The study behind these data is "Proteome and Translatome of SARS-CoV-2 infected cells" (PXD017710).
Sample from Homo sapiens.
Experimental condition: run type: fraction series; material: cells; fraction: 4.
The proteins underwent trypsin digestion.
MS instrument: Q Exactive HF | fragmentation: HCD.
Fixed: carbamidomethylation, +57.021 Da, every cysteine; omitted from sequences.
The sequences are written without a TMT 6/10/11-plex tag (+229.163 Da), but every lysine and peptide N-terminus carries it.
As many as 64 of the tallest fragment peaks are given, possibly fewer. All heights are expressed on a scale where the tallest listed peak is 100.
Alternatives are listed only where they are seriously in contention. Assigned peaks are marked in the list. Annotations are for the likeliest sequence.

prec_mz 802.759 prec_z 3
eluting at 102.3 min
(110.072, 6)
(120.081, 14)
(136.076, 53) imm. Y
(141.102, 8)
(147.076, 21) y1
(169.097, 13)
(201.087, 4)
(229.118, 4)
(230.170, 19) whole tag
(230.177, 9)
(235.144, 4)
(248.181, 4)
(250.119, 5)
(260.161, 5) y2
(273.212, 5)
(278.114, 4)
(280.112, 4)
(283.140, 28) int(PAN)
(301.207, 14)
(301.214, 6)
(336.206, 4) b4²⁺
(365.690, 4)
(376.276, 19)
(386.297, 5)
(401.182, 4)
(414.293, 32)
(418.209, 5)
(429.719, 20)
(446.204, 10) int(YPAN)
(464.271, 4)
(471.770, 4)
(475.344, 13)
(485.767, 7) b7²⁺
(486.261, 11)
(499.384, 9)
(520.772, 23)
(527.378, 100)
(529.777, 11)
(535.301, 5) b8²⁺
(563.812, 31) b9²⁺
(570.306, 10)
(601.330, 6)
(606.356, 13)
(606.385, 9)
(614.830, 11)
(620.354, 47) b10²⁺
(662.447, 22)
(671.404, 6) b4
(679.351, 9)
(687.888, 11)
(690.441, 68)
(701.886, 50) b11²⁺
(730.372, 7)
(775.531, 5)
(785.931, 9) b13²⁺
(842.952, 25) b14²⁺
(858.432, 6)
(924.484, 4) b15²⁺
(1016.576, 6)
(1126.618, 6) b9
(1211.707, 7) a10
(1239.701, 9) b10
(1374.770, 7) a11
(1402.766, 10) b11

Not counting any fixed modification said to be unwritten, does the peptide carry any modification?
No modifications to list.

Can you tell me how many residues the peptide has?
It has 20 residues.

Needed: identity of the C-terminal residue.
Glutamine [Q].

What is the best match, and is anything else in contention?
1. GRLDNGQVGLYPANYVEAIQ, 99%
Probably co-isolated: AYHEQLSVAEITNACFEPANQMVK (4+, m/z 802.91): y1 376.276, b2 464.271, y2 475.344, b3 601.330, y3 606.385, b4 730.372, b5 858.432, y7 1016.576